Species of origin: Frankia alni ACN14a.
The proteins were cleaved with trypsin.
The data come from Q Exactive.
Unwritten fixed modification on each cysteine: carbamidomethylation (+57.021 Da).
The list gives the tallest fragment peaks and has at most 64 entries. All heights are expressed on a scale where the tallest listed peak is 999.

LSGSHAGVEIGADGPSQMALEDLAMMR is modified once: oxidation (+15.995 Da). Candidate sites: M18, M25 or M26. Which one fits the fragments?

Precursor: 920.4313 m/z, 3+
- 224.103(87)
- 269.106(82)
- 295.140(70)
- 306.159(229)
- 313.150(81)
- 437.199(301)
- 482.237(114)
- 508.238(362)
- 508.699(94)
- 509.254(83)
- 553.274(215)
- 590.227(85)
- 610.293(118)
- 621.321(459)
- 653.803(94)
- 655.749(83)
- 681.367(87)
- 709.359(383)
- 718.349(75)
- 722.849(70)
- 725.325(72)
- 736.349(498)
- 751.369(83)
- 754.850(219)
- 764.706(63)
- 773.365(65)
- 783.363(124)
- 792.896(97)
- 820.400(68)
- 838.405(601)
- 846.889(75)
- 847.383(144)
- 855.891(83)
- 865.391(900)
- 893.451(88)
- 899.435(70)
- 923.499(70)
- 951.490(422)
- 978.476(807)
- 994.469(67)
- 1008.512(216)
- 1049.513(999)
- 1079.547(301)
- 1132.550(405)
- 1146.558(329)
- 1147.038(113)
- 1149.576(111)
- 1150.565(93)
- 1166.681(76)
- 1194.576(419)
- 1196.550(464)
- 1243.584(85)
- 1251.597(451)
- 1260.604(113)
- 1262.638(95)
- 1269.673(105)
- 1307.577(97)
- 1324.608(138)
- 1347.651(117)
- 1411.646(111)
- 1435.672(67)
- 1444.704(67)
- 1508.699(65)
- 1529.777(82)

M18 carries the modification: LSGSHAGVEIGADGPSQM[+15.9949]ALEDLAMMR. Ion evidence (y7 at 865.391, y8 at 978.476 and y9 at 1049.513) fits M18, not M25. The signal assigned to y7 at 865.391, y8 at 978.476 and y9 at 1049.513 is compatible with M18 and not with M26.

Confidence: very high, 99%
Peaks accounted for:
- y2, 306.159
- y3, 437.199
- y4, 508.238
- y5, 621.321
- y6, 736.349
- y7, 865.391
- y8, 978.476
- y9, 1049.513
- y10, 1196.550
- y11, 1324.608
- y12, 1411.646
- y13, 1508.699
- y13++, 754.850
- y14++, 783.363
- b5, 482.237
- b6, 553.274
- b7, 610.293
- b8, 709.359
- b9, 838.405
- b10, 951.490
- b11, 1008.512
- b12, 1079.547
- b13, 1194.576
- b14, 1251.597
- b16, 1435.672
- b16++, 718.349
- b18++, 855.891
- y7-H2O, 847.383
- y10-CH4SO, 1132.550
- y11-CH4SO, 1260.604
- y11-NH3, 1307.577
- y11-H2O++, 653.803
- y13-CH4SO++, 722.849
- b9-H2O, 820.400
- b17-H2O++, 773.365
- b18-H2O++, 846.889
- a8, 681.367
- a10, 923.499
- PSQ-H2O internal, 295.140
- PSQ internal, 313.150